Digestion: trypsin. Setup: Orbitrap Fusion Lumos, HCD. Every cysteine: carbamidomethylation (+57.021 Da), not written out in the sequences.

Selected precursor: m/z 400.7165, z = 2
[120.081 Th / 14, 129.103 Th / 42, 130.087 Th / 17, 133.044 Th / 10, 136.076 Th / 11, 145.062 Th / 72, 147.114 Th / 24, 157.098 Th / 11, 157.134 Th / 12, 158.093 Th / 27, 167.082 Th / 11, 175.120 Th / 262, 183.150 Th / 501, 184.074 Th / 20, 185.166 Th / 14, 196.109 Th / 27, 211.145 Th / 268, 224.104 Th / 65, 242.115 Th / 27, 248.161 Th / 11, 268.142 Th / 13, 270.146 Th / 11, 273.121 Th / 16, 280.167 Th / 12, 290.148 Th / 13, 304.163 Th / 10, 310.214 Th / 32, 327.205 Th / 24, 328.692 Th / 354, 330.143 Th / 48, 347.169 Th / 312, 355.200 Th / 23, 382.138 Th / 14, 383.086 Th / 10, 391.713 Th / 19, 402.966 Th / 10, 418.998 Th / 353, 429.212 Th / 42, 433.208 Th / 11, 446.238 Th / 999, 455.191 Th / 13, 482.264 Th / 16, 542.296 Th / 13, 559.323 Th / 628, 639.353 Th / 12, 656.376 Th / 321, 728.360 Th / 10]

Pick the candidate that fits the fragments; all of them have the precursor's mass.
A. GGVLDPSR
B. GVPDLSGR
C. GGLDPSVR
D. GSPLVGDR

Best fit: D

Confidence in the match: 99%
Identified fragments:
  446.238 y(4)
  559.323 y(5)
  183.150 int PL-CO
  328.692 y(6)++
  656.376 y(6)
  347.169 y(3)
  211.145 int PL
  175.120 y(1)
  145.062 b(2)
  224.104 b(3)-H2O
  330.143 y(3)-NH3
  129.103 int VG-CO
  429.212 y(4)-NH3
  310.214 int PLV
  242.115 b(3)
  158.093 y(1)-NH3
  327.205 a(4)
  355.200 b(4)
  391.713 parent-H2O++
  482.264 int PLVGD
  273.121 y(2)-NH3
  290.148 y(2)
  542.296 y(5)-NH3
  280.167 y(5)++
  639.353 y(6)-NH3
  157.098 int VG